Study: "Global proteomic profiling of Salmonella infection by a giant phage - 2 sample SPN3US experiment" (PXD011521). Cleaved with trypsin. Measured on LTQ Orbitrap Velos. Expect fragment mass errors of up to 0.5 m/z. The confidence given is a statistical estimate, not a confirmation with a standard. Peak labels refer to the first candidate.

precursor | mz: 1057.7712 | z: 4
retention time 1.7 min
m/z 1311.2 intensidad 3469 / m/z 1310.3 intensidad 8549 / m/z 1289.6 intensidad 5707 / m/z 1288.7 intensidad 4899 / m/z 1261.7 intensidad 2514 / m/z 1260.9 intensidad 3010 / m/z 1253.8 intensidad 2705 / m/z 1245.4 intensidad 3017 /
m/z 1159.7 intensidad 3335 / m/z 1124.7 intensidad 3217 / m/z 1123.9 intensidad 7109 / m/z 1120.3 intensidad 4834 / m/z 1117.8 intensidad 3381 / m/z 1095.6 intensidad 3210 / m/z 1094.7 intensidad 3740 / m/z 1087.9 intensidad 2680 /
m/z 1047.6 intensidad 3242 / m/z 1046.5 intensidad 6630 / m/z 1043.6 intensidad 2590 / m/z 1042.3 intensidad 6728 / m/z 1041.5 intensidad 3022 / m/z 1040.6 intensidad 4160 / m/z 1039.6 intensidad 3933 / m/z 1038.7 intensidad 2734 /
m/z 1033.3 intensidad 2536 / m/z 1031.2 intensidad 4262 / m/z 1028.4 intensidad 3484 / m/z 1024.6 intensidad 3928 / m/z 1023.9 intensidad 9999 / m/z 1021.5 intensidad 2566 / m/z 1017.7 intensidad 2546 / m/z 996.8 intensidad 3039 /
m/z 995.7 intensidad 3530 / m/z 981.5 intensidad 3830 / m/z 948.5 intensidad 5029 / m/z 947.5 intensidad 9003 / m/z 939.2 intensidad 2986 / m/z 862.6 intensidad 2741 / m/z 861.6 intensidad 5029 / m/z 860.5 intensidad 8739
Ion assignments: 860.5 y8, 861.6 y8 13C, 939.2 b17++ or y27+++, 947.5 y9, 948.5 y9 13C, 995.7 b18++, 1028.4 y19++, 1031.2 b19++, 1046.5 y10, 1047.6 y10 13C, 1087.9 b20++, 1120.3 y21++, 1159.7 y11, 1245.4 y23++, 1253.8 b23++, 1288.7 y12
Possible peptides:
#1 YHM[Oxidation]GFSSDIETEGGLVHLALAFNPSHLEIVSPVVM[Oxidation]GSVR: strong, 90%
PTMs: oxidation on M3 and oxidation on M35 | Calculated monoisotopic mass: 4227.0769 Da | Intensity explained: 43% | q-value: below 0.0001 | Precursor neutral mass: 4227.056 Da | Residues the ladder does not order: Y1-V16, H17-L18, A21-N23, P24-L27, P32-R39